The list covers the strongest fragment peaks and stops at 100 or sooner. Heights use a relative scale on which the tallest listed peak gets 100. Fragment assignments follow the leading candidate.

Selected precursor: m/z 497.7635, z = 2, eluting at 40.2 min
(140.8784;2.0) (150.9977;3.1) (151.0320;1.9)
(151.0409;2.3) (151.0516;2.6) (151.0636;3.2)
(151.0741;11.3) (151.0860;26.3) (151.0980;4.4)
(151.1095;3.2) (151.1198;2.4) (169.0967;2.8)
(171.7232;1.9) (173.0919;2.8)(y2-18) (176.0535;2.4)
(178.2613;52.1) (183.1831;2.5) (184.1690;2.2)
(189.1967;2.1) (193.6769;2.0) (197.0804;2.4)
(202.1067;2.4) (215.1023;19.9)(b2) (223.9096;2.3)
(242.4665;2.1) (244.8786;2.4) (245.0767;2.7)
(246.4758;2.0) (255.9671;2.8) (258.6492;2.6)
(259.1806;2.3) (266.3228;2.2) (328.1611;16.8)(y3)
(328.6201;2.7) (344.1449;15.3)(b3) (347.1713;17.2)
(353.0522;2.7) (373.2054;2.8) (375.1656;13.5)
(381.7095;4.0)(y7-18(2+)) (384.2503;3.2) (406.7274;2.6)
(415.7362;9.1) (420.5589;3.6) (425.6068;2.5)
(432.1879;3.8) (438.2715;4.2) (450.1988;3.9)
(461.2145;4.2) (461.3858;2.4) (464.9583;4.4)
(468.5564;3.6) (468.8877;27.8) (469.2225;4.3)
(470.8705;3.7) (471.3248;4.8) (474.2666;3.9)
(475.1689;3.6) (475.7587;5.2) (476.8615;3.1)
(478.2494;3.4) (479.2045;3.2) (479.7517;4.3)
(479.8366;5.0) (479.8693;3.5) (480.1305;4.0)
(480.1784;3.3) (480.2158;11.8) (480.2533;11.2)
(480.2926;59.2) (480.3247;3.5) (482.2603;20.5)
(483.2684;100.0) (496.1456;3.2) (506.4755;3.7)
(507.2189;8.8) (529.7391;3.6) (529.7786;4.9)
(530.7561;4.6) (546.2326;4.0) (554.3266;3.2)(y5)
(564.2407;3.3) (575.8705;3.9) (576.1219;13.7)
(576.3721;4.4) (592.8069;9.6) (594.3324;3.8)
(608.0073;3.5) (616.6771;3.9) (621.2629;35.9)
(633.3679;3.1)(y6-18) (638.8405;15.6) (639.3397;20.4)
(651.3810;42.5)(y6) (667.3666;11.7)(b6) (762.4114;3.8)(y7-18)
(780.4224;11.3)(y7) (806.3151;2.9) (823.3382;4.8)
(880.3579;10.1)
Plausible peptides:
1. VDEPLIHAT [0.99]
Modified residues: none; Elemental formula: C44H71N11O15; Explained intensity: 16%; Backbone bonds with an ion: 4 of 8; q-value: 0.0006; From protein: Kinectin (KTN1, Q86UP2); Taxon: Homo sapiens

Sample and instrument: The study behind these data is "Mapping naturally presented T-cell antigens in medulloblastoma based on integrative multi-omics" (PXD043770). The sample originates from Homo sapiens. Experimental condition: material: brain tumor tissue; clinical group: medulloblastoma; extract: HLA class I immunoprecipitation (W6/32). The peptides were not produced by a protease digestion step. Mass spectrometer: Orbitrap Fusion Lumos. Fragmentation method: CID.